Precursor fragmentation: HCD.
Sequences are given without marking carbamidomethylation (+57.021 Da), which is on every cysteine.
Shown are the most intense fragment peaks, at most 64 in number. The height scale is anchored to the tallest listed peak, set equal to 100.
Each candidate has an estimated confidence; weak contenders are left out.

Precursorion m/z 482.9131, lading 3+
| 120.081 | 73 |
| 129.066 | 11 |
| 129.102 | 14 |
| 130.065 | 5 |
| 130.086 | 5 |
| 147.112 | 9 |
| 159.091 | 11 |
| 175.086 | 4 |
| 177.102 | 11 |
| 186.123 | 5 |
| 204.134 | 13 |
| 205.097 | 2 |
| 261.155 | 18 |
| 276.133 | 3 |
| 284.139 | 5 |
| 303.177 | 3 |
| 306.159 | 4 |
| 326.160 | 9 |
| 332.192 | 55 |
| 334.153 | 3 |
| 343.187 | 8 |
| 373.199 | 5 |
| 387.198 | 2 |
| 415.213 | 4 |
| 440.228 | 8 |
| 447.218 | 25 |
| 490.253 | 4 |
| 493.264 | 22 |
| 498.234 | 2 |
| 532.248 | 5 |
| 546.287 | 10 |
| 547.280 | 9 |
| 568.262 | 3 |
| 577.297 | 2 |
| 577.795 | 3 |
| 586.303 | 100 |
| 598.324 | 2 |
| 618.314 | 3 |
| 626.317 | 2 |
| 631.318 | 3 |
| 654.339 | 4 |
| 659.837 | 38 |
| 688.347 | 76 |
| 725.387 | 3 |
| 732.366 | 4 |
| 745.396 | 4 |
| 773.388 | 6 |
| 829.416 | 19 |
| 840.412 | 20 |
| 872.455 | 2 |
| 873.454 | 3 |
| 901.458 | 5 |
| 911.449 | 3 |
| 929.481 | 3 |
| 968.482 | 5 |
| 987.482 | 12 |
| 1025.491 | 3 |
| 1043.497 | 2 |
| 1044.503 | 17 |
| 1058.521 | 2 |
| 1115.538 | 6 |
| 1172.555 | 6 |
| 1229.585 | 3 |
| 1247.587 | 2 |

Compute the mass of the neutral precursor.
(m/z − 1.00728) × 3 = 1445.717 Da.

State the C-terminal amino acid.
Residue: lysine (K).

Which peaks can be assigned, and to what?
- immonium F, 120.081
- b2, 129.066
- y1-H2O, 129.102
- y1-NH3, 130.086
- y1, 147.112
- immonium W, 159.091
- int GF-CO, 177.102
- y2-H2O, 186.123
- y2, 204.134
- int GF, 205.097
- y3, 261.155
- b3, 276.133
- int PW, 284.139
- int FW-CO, 306.159
- y4, 332.192
- int FW, 334.153
- int WR, 343.187
- y8++, 415.213
- y11+++, 440.228
- y5, 447.218
- int FWR, 490.253
- y9++, 493.264
- int PWVD, 498.234
- y6, 546.287
- int GFWR, 547.280
- y10-H2O++, 577.297
- y10-NH3++, 577.795
- y10++, 586.303
- b5, 618.314
- int WRPW, 626.317
- y11++, 659.837
- y12++, 688.347
- y7, 732.366
- y8, 829.416
- b9, 1115.538

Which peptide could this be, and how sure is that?
AGFWRPWVDAGGK
Match confidence: very high